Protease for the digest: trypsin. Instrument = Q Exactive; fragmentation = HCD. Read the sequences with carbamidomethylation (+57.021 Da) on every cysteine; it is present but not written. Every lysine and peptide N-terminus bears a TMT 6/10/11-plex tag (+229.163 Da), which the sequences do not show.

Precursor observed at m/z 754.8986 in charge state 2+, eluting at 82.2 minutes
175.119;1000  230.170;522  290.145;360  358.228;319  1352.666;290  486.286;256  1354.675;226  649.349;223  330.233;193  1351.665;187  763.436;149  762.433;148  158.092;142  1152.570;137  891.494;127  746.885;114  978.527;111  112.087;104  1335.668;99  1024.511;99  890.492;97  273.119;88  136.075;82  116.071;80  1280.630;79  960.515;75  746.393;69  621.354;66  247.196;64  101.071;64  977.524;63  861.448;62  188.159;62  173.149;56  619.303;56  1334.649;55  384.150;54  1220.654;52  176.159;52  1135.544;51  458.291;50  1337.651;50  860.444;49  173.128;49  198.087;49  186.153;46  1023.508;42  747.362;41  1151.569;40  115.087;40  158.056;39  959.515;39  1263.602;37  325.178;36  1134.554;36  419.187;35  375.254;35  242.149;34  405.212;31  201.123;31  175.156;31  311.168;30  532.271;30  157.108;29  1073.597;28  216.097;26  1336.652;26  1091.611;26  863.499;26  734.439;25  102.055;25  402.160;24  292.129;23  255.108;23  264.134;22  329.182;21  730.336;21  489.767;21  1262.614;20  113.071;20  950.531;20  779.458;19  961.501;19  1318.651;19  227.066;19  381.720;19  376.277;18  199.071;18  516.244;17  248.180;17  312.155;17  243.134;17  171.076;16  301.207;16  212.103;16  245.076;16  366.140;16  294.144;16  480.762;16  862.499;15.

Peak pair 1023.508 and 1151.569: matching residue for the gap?
The residue matching the gap of 128.061 is glutamine (Q), residue mass 128.059.

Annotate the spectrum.
175.119 -> y1; 290.145 -> y2; 419.187 -> y3; 532.271 -> y4; 619.303 -> y5; 747.362 -> y6; 860.444 -> y7; 1023.508 -> y8; 1151.569 -> y9; 358.228 -> b1; 486.286 -> b2; 649.349 -> b3; 762.433 -> b4; 890.492 -> b5; 977.524 -> b6; 157.108 -> y1-H2O; 158.092 -> y1-NH3; 273.119 -> y2-NH3; 402.160 -> y3-NH3; 730.336 -> y6-NH3; 959.515 -> b6-H2O; 330.233 -> a1; 458.291 -> a2; 621.354 -> a3; 734.439 -> a4; 862.499 -> a5; 173.128 -> SI-CO internal; 198.087 -> QS-H2O internal; 201.123 -> SI internal; 216.097 -> QS internal; 227.066 -> ED-H2O internal; 242.149 -> LQ internal; 243.134 -> IE internal; 245.076 -> ED internal; 264.134 -> QY-CO internal; 292.129 -> QY internal; 311.168 -> LQS-H2O internal; 329.182 -> LQS internal; 405.212 -> QYL internal; 101.071 -> Imm-Q; 102.055 -> Imm-E; 112.087 -> Imm-R-NH3; 136.075 -> Imm-Y; 230.170 -> tag ion

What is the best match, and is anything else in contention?
- QQYLQSIEDR - almost certain, 99%